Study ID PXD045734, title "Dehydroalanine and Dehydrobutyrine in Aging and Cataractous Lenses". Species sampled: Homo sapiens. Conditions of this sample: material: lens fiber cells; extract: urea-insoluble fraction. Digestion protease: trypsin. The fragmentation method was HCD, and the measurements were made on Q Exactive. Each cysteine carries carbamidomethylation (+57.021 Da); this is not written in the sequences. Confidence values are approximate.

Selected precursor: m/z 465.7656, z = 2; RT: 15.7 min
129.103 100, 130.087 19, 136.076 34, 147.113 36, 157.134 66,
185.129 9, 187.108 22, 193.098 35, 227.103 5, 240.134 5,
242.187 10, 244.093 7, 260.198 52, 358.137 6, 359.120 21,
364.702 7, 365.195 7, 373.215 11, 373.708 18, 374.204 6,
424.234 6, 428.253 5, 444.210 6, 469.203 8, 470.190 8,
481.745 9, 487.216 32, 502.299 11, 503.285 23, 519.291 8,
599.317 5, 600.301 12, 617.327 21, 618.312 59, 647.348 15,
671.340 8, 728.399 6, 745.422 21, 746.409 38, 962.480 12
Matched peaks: y1-H2O = 129.10, y1-NH3 = 130.09, y1 = 147.11, a2 = 157.13, b2 = 185.13, y2-H2O = 242.19, DGA internal = 244.09, y2 = 260.20, DGAN(+0.98) internal = 359.12, y7-H2O^2 = 364.70, y7-NH3^2 = 365.20, y7^2 = 373.71, b4 = 428.25, y5 = 503.29, y6-H2O = 600.30, y6 = 618.31, b7 = 671.34, y7-H2O = 728.40, y7 = 746.41
Sequence: AIKDGAN(+0.98)IK
Certainty: 99%
Modified residues: deamidation on N7
Elemental formula: C40H71N11O14
Calculated monoisotopic mass: 929.5182 Da
Error: -1.7 ppm
Share of listed intensity explained: 64%
Cleavages seen: 5 of 8
Protein match: Lactase-like protein (LCTL, Q6UWM7)
Position in protein: 442-450
Precursor neutral mass: 929.517 Da